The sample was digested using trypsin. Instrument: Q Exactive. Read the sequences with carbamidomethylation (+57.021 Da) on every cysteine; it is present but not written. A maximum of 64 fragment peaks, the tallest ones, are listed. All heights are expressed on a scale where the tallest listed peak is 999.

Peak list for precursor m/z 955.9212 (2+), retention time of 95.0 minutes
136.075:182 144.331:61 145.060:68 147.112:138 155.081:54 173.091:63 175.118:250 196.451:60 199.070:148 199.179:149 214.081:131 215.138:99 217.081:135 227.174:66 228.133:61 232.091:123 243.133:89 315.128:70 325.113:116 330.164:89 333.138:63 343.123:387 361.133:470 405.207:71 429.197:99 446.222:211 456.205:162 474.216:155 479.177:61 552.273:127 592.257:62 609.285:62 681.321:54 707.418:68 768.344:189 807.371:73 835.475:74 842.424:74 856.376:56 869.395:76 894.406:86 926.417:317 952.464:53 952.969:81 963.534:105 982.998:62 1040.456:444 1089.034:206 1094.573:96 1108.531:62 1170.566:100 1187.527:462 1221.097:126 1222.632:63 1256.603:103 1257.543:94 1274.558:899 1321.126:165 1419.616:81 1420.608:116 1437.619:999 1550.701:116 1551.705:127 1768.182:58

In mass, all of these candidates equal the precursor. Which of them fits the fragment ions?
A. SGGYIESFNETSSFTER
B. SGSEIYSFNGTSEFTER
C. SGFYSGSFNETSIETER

Candidate B. Matched b and y fragment ions: 5 for A, 16 for B and 3 for C.

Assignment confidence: 0.99
Labelled peaks:
- 136.075: imm(Y)
- 145.060: b2
- 175.118: y1
- 199.070: internal-SE-H2O
- 214.081: b3-H2O
- 215.138: internal-EI-CO
- 217.081: internal-SE
- 232.091: b3
- 243.133: internal-EI
- 330.164: internal-SEI
- 333.138: a4
- 343.123: b4-H2O
- 361.133: b4
- 405.207: y3
- 446.222: a5
- 456.205: b5-H2O
- 474.216: b5
- 552.273: y4
- 681.321: y5
- 768.344: y6
- 869.395: y7
- 926.417: y8
- 1040.456: y9
- 1187.527: y10
- 1274.558: y11
- 1419.616: y12-H2O
- 1420.608: y12-H2O 13C
- 1437.619: y12
- 1550.701: y13
- 1551.705: y13 13C